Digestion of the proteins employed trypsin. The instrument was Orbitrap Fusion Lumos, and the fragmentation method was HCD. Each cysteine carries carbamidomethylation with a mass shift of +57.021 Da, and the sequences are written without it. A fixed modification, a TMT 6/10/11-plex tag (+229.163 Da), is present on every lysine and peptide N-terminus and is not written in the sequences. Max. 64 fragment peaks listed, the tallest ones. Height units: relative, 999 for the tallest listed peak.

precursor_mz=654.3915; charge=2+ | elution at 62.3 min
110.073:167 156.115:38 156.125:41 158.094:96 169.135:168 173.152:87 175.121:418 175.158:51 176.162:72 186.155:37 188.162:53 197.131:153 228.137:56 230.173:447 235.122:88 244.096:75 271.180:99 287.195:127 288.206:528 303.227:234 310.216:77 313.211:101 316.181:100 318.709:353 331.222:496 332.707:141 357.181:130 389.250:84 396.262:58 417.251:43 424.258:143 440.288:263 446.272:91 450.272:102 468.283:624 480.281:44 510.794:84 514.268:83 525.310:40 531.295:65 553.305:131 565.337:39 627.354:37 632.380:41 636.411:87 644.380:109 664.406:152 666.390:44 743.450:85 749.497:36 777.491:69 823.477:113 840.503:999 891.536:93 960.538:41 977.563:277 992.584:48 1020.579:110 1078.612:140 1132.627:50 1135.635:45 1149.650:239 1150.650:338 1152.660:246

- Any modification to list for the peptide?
  No, nothing to report.

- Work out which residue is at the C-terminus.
  Arginine (R).

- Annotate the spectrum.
  110.073  imm. H
158.094  y1-NH3
169.135  int PV-CO
175.121  y1
197.131  int PV
228.137  int LN
230.173  intact tag
235.122  int HP
244.096  int NE
271.180  y2-NH3
288.206  y2
303.227  a1
310.216  int PVL
331.222  b1
332.707  b4^2
357.181  int LNE
389.250  b5^2
417.251  y3
424.258  int PVLN
440.288  a2
446.272  b6^2
450.272  b2-H2O
468.283  b2
480.281  y8-H2O^2
510.794  b7^2
514.268  y4-NH3
531.295  y4
553.305  int PVLNE
565.337  b3
627.354  y5-NH3
636.411  a4
644.380  y5
664.406  b4
666.390  int PVLNEL
743.450  y6
749.497  a5
777.491  b5
823.477  y7-NH3
840.503  y7
891.536  b6
960.538  y8-NH3
977.563  y8
992.584  a7
1020.579  b7

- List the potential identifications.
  {"THPVLNELR": 0.99}

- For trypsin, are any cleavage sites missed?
  Zero.

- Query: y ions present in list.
  y1, y2, y3, y4, y5, y6, y7 and y8.